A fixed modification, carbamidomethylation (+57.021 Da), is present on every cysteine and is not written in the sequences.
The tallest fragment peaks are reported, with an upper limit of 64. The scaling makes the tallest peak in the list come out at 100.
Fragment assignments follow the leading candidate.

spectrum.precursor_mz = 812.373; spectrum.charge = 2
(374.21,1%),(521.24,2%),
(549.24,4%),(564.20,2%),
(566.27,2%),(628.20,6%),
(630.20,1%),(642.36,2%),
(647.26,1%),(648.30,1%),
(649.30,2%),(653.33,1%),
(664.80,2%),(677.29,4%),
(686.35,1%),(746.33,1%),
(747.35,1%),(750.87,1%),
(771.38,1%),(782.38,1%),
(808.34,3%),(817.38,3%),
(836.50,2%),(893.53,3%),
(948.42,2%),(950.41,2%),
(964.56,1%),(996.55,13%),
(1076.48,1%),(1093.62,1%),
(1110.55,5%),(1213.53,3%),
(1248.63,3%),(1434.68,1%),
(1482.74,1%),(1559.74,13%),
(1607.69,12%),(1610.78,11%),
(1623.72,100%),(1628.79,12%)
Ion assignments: b5-CH4SO (564.20); b5 (628.20); y5 (642.36); y11 2+ (653.33); y8 (996.55); y10 (1248.63); y12 (1434.68)
Putative IDs:
- (+42.01)-M(+15.99)EGHDPKEPEQLR (confidence 90%)
Molecular formula: C67H106N20O25S
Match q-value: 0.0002
Protein: Heterogeneous nuclear ribonucleoprotein A3 (Gm6793, B2RXM2)
Location: 1-13
Species: Mus musculus
Measured neutral mass: 1622.731 Da

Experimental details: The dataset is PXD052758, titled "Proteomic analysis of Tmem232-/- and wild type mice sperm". Taxonomy: Mus musculus. The sample: material: sperm from caudal epididymis; time: 8 weeks old; multiplexed genotypes: Tmem232 knockout and wild type. The proteins had been digested by trypsin. Instrument = timsTOF Pro. Fragment m/z values are singly charged equivalents where a charge could be assigned, and as recorded otherwise.